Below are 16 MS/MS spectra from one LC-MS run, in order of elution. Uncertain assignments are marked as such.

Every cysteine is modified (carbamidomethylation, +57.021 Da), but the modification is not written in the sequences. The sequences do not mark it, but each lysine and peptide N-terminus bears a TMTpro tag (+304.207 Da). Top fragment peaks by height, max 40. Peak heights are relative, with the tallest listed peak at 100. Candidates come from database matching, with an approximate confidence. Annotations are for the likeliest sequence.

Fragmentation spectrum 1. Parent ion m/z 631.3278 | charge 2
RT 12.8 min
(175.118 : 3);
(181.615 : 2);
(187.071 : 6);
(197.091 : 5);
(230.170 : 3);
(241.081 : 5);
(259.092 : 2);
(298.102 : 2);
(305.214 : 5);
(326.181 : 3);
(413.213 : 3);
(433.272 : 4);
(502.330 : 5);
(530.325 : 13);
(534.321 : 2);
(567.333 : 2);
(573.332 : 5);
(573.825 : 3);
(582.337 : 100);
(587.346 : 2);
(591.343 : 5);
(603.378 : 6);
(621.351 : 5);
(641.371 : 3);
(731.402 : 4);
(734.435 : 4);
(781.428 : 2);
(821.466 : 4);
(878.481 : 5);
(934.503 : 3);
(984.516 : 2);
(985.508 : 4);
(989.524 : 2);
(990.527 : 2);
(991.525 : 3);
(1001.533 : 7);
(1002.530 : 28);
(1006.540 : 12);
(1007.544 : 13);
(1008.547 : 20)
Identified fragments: y1 at 175.118 | cleaved tag at 305.214 | b1 at 433.272 | b2 at 534.321 | precursor-H3PO4++ at 582.337 | b3 at 621.351 | y7-H3PO4 at 731.402 | b4 at 734.435 | b5 at 821.466
Top candidate: QTSLSVS(+79.97)R
Confidence in the match: more likely than not, 75%

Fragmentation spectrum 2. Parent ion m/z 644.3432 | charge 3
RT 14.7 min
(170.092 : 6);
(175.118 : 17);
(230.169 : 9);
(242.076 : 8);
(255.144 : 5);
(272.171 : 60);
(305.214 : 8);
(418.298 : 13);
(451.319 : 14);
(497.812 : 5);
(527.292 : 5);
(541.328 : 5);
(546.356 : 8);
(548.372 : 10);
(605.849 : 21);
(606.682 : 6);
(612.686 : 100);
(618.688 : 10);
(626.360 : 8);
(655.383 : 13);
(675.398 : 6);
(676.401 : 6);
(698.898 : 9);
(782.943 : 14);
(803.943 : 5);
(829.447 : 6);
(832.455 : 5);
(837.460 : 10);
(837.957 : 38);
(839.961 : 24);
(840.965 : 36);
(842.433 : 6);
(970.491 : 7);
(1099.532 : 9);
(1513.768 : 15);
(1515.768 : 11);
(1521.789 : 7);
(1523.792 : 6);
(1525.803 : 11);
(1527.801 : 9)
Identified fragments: nothing assigned
Top candidate: no confident match

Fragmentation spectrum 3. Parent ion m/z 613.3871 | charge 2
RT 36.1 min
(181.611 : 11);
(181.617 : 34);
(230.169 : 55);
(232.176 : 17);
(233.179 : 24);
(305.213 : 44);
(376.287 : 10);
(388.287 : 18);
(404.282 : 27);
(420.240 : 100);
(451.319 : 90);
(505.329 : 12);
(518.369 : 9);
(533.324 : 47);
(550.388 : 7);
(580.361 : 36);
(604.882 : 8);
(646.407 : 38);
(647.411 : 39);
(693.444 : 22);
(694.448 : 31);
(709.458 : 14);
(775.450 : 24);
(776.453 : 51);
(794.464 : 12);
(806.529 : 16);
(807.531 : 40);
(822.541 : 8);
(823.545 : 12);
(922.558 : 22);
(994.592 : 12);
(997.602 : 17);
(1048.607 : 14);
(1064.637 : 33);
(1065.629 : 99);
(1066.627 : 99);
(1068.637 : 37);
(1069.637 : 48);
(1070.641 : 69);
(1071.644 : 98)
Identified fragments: nothing assigned
Top candidate: not identified

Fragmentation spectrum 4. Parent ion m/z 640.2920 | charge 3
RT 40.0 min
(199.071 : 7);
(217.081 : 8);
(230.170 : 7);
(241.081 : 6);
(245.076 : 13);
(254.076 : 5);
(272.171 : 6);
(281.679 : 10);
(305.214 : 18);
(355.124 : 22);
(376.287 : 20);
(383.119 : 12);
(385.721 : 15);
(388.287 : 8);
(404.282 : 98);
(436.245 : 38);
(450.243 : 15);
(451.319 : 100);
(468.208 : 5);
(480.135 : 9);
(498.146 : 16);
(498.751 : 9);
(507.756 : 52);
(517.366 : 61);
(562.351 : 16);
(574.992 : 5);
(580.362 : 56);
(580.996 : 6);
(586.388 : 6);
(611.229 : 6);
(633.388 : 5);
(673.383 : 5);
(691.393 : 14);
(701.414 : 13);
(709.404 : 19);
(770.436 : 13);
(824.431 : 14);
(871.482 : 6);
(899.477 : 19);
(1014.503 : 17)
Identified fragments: int(ED-CO) at 217.081 | int(ED) at 245.076 | y2-H2O++ at 281.679 | cleaved tag at 305.214 | a1 at 376.287 | b1 at 404.282 | y1 at 451.319 | b2 at 517.366 | y2-H2O at 562.351 | y2 at 580.362 | b3-H3PO4 at 586.388 | y3-H2O at 691.393 | b4-H3PO4 at 701.414 | y3 at 709.404 | y4 at 824.431
Top candidate: VLS(+79.97)DS(+79.97)EDEEK
Confidence in the match: almost certain, 99%

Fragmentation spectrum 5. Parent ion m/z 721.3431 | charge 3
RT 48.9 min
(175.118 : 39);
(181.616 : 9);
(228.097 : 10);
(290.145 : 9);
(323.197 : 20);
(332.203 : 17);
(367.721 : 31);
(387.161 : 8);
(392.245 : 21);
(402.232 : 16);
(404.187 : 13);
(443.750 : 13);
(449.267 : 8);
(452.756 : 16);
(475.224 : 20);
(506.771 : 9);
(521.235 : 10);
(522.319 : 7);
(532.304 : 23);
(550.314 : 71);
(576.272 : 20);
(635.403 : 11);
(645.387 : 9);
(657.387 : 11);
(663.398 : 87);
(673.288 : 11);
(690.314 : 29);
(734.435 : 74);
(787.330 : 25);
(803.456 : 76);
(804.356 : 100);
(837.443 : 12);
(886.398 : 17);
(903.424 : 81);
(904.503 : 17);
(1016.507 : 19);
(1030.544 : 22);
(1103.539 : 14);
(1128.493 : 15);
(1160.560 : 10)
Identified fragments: nothing assigned
Top candidate: no reliable match

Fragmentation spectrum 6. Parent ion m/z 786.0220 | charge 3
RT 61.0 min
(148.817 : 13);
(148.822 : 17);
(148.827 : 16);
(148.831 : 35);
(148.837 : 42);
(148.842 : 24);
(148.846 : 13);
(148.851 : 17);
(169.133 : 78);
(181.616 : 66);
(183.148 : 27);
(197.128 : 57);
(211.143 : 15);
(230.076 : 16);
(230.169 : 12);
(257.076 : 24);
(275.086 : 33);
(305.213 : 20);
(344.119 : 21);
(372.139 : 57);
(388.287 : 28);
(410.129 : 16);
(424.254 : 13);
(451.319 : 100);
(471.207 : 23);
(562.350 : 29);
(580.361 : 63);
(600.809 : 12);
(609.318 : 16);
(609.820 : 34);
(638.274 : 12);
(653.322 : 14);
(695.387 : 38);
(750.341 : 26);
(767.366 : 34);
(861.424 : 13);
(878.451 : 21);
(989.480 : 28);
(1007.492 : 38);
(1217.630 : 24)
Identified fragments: nothing assigned
Top candidate: no reliable match

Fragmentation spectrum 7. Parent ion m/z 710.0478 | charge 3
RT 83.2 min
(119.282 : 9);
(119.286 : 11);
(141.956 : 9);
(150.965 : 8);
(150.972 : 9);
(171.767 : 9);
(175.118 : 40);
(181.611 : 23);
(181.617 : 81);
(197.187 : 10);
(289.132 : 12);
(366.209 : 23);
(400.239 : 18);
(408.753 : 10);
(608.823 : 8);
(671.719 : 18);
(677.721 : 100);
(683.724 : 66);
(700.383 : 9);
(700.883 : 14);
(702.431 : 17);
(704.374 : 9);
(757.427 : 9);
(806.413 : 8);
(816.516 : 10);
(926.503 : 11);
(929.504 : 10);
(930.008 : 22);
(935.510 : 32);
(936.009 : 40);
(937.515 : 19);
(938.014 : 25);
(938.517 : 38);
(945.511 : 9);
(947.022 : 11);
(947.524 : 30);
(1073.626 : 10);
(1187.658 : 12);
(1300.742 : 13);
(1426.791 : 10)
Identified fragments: y1 at 175.118 | y2-NH3 at 289.132 | b5-H3PO4++ at 366.209 | b11-H3PO4++ at 700.383 | b11-H3PO4++ 13C at 700.883 | y6 at 702.431 | precursor-NH3+++ at 704.374
Top candidate: GSRGS(+79.97)LNEQIALVLMR
Confidence in the match: about even, 60%
Close rivals: GS(+79.97)RGSLNEQIALVLMR, less likely, 30%
Too few site-determining ions to place the modification firmly.

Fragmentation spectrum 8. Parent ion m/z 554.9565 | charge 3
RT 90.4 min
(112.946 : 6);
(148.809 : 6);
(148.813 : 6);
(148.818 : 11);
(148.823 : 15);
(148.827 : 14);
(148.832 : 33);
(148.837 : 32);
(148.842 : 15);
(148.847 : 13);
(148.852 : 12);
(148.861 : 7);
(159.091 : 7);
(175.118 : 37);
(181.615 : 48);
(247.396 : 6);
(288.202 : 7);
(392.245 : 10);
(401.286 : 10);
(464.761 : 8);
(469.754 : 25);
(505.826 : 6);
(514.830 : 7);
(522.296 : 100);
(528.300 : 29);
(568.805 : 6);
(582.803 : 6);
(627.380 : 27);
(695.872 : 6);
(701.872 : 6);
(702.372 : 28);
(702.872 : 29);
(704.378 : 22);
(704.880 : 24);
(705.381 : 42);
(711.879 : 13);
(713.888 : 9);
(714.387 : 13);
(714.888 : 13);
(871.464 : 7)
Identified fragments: nothing assigned
Top candidate: unassigned

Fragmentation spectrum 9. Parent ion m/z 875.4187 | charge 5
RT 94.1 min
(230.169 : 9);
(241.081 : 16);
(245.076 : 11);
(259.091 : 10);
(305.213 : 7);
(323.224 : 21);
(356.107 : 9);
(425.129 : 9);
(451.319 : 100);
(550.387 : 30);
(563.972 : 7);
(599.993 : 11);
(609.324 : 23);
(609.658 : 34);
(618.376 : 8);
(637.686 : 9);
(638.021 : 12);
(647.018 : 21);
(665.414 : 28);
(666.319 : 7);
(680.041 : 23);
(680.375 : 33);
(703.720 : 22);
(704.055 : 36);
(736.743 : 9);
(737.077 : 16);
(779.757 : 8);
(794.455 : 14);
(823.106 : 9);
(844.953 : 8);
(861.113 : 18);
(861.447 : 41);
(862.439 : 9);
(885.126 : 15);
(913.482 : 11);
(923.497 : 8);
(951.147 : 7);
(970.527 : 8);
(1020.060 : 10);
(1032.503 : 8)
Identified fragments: nothing assigned
Top candidate: not identified

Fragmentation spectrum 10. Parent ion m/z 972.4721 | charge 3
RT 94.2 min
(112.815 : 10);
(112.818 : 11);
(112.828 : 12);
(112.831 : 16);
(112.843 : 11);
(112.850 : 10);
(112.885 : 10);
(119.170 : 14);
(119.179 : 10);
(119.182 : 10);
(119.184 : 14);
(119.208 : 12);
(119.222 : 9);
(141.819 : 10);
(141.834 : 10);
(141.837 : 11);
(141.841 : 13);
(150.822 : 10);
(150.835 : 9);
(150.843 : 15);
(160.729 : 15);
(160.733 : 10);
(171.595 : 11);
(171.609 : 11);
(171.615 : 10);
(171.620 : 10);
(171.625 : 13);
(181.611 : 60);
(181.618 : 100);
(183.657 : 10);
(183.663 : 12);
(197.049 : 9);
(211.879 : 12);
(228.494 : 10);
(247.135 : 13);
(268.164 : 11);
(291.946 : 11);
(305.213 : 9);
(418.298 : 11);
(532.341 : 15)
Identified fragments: nothing assigned
Top candidate: unknown

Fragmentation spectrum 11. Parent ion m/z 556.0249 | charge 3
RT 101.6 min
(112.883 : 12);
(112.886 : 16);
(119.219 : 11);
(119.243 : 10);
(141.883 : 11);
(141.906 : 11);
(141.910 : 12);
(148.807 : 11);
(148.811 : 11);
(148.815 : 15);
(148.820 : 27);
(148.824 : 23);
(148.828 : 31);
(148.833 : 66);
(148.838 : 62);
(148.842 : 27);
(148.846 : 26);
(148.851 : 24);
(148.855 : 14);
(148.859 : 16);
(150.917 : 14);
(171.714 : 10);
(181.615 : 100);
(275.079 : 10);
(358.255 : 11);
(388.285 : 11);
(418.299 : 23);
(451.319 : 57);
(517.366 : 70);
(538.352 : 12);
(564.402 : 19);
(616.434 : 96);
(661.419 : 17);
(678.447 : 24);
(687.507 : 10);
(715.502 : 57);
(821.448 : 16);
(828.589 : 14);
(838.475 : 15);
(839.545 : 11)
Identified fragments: nothing assigned
Top candidate: no peptide assigned

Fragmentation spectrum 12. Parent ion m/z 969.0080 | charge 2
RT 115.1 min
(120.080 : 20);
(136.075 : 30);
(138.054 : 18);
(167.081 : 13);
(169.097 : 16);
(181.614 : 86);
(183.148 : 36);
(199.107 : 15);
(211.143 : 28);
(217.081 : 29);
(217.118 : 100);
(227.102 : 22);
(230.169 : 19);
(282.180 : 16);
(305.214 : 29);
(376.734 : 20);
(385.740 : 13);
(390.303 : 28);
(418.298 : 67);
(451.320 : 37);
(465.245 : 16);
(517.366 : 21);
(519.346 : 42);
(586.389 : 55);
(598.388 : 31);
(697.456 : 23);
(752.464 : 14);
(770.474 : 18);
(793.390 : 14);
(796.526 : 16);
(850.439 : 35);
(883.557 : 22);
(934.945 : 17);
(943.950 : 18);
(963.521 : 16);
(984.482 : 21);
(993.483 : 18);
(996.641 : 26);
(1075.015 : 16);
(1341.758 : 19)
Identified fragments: F immonium at 120.080 | cleaved tag at 305.214 | a1 at 390.303 | b1 at 418.298 | y1 at 451.320 | y2 at 598.388 | y3 at 697.456
Top candidate: ILFVS(+79.97)ES(+79.97)VFK
Confidence in the match: more likely than not, 65%

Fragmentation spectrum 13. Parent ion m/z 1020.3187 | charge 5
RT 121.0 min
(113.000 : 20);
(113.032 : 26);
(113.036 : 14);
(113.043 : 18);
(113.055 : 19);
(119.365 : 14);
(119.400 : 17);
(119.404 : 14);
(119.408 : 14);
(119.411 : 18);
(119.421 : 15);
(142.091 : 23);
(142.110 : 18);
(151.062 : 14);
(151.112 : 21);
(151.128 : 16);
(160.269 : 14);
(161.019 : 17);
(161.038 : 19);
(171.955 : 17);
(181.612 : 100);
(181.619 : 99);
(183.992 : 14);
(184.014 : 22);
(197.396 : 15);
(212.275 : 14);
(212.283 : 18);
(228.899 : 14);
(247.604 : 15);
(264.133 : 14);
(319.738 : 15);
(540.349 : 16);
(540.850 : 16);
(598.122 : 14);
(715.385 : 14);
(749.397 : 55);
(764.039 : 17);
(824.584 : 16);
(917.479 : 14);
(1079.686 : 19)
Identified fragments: nothing assigned
Top candidate: none found

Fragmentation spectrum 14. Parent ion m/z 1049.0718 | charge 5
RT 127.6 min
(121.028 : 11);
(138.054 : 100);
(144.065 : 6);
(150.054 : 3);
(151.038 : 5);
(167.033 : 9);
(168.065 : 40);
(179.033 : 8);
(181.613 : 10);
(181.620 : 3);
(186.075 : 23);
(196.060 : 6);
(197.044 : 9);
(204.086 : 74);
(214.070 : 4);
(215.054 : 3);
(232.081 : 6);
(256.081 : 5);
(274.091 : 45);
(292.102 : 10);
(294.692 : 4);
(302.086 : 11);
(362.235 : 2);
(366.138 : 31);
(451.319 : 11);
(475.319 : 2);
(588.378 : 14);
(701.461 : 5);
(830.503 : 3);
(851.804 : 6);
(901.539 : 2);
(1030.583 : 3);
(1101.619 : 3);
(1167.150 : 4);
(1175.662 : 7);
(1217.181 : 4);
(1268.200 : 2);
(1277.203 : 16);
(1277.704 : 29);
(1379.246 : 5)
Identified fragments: nothing assigned
Top candidate: no peptide assigned

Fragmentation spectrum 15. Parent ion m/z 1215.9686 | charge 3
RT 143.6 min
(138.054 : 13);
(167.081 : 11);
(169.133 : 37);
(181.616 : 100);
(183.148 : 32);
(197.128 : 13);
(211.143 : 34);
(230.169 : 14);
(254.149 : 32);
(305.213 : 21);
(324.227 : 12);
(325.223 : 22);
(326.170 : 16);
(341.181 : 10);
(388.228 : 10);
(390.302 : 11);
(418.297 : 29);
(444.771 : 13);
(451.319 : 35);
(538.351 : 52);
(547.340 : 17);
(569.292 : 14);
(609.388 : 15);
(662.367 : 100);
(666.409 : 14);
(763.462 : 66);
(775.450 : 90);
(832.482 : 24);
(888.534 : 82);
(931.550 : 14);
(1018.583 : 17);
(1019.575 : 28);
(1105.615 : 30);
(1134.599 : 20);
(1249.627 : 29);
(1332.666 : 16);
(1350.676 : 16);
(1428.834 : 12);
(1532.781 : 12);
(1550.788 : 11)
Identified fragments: nothing assigned
Top candidate: not identified

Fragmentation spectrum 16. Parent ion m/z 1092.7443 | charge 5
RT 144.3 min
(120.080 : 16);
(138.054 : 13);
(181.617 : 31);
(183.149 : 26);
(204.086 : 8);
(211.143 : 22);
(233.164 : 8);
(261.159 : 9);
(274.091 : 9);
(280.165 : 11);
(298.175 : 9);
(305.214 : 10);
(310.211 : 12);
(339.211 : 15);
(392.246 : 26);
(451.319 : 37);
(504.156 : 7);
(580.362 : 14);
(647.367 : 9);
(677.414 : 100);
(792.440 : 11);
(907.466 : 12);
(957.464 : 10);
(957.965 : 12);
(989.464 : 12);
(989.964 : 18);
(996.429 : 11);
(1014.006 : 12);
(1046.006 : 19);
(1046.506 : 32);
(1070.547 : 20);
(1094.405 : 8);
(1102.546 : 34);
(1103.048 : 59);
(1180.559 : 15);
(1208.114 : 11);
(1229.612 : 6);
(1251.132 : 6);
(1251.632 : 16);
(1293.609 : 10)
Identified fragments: nothing assigned
Top candidate: no confident match

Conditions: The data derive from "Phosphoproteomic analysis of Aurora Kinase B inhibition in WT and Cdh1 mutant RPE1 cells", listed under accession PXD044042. Sample organism: Homo sapiens. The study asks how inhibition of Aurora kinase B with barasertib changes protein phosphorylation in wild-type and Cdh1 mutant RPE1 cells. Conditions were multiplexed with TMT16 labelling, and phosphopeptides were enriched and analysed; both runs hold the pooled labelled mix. Sample details: strain: RPE1; material: cells; tmt mix: wild type and Cdh1 mutant, barasertib and untreated. Protease used: trypsin. Fragment spectra were generated by HCD and measured on Orbitrap Eclipse.